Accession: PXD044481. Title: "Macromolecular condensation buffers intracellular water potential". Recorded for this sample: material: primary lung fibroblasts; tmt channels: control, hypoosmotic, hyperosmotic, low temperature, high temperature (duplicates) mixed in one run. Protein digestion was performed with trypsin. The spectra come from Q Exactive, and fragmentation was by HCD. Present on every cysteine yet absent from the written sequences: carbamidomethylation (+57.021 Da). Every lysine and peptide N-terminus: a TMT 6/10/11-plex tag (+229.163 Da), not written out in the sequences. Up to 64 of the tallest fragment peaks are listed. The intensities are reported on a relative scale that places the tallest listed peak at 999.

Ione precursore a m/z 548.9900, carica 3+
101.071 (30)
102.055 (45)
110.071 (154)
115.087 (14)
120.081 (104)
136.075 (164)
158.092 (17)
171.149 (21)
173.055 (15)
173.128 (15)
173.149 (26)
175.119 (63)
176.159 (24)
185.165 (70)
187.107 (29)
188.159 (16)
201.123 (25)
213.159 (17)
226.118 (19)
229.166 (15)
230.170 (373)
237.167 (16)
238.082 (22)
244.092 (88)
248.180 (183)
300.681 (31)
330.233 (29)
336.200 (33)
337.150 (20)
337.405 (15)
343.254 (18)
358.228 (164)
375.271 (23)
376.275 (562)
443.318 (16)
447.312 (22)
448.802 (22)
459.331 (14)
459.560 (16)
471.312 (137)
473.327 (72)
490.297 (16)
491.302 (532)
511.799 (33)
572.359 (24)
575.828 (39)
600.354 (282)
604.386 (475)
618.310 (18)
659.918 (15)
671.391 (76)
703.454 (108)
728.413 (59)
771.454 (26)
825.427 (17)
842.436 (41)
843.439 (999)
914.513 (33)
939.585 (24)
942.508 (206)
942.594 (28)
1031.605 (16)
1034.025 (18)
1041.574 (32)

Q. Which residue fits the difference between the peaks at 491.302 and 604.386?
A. gap=113.084; residue=leucine or isoleucine (L/I); residue mass=113.084

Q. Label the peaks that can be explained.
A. imm Q at 101.071, imm E at 102.055, int GD at 173.055, int VL-CO at 185.165, int VL at 213.159, intact tag at 230.170, int AGD at 244.092, a1 at 330.233, b1 at 358.228, y1 at 376.275, a2 at 443.318, b2 at 471.312, y2 at 491.302, a3 at 572.359, b3 at 600.354, y3 at 604.386, b4 at 671.391, y4 at 703.454, b5 at 728.413, b6-H2O at 825.427, b6 at 843.439, a7 at 914.513, b7 at 942.508, b8 at 1041.574

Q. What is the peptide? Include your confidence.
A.
1. QLEAGDVVLDK (99%)

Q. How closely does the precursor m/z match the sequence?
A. Theory gives m/z 548.9906; the error is then -1.1 ppm.

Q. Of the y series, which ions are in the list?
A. y1, y2, y3 and y4.